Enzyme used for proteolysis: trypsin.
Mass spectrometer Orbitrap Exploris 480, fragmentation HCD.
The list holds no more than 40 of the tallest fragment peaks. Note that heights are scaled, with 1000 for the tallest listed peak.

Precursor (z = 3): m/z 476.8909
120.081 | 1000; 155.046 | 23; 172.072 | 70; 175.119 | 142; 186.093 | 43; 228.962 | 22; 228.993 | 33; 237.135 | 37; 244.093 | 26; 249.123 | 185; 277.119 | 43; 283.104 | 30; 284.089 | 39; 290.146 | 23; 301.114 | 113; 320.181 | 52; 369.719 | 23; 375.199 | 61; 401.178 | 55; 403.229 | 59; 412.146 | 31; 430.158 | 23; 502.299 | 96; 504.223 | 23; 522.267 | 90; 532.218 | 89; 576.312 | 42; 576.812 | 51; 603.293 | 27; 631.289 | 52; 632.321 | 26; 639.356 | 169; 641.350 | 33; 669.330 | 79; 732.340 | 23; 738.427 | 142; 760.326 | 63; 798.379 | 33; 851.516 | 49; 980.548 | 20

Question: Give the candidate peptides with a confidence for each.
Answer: RDEMVEFFAER (very high, 99%)

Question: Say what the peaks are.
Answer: y1 at 175.119, y3 at 375.199, y4 at 522.267, y5 at 669.330, y6 at 798.379, b3 at 401.178, b4 at 532.218, b5 at 631.289, b6 at 760.326, a4 at 504.223, a5 at 603.293, int(EF-CO) at 249.123, int(EF) at 277.119, immonium F at 120.081

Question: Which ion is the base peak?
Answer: mz=120.081; ion=immonium F; description=the immonium ion of phenylalanine

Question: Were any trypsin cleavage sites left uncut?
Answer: Total missed: 1 (after R1).

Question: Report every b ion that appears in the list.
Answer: b3, b4, b5 and b6.